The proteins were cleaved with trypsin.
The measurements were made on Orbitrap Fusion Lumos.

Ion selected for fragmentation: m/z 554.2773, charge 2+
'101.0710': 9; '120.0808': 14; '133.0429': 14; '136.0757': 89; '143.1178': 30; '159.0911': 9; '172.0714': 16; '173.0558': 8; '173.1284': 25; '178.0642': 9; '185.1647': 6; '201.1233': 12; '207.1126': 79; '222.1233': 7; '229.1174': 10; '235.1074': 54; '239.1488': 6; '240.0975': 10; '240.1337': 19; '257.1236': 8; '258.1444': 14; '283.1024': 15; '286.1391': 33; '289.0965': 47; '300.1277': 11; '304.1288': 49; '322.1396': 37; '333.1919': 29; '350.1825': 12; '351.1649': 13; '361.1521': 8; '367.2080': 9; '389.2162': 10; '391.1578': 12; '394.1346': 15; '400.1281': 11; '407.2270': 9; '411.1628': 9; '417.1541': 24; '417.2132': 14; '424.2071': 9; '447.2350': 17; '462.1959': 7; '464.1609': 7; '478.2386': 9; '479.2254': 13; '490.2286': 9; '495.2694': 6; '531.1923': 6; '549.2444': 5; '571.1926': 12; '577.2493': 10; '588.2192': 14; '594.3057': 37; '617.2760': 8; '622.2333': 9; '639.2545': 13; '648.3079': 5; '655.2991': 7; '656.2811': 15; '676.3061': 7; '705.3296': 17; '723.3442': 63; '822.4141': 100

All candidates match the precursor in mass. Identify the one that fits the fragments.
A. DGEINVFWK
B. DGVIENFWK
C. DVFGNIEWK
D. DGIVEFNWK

D. Ion types: b and y; matched: 2 for A, 4 for B, 2 for C and 7 for D.

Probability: 99%
Fragment matches:
120.0808 → imm(F)
159.0911 → imm(W)
173.0558 → b2+
258.1444 → a3+
286.1391 → b3+
333.1919 → y2+
391.1578 → internal EFN
447.2350 → y3+
490.2286 → internal VEFN
594.3057 → y4+
705.3296 → y5-H2O+
723.3442 → y5+
822.4141 → y6+